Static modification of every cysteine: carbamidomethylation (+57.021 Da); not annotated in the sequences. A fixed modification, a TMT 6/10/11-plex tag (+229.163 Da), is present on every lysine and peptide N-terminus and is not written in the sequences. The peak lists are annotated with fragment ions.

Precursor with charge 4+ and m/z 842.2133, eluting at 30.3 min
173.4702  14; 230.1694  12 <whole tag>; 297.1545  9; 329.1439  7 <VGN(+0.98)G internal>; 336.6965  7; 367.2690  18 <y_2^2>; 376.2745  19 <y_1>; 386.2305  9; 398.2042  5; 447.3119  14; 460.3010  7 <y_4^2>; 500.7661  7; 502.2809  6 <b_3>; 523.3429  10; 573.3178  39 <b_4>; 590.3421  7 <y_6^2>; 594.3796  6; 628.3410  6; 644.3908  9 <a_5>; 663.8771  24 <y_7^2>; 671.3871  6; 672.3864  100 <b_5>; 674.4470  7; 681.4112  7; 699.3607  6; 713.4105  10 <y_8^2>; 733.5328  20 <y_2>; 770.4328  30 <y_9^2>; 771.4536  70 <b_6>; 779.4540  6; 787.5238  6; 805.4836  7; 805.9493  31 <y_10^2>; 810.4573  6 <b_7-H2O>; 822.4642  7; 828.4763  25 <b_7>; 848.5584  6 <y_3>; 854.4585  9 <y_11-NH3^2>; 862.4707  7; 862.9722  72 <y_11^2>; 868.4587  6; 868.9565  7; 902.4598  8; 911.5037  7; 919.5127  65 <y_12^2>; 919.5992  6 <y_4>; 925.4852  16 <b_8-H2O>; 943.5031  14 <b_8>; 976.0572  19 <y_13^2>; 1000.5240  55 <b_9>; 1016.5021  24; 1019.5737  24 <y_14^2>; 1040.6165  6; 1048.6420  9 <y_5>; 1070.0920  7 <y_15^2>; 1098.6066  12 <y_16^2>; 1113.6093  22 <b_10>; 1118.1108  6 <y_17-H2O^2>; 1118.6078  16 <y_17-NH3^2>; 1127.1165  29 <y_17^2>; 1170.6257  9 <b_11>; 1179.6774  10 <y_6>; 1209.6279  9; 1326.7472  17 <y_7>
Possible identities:
1. GQSAVVGN(+0.98)GLGGTSLINANVFMEADKK - 0.99
Calculated monoisotopic mass: 3364.8269 Da; Precursor mass error: -0.8 ppm; Bonds covered: 24 of 26; Organism: Chaetomium thermophilum; Precursor neutral mass: 3364.824 Da; Order not shown by the fragments: G1-S3

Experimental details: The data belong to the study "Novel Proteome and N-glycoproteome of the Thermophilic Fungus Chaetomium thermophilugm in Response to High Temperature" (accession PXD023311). The origin of the sample is Thermochaetoides thermophila. Sample details: strain: CGMCC 3.17990; material: mycelium; medium: CCM medium; time: 3 days growth; temperature: 30, 50 and 55 °C mixed in one TMT set; fraction: 8. Digestion of the proteins employed trypsin. The fragmentation method was HCD, and the measurements were made on Q Exactive Plus.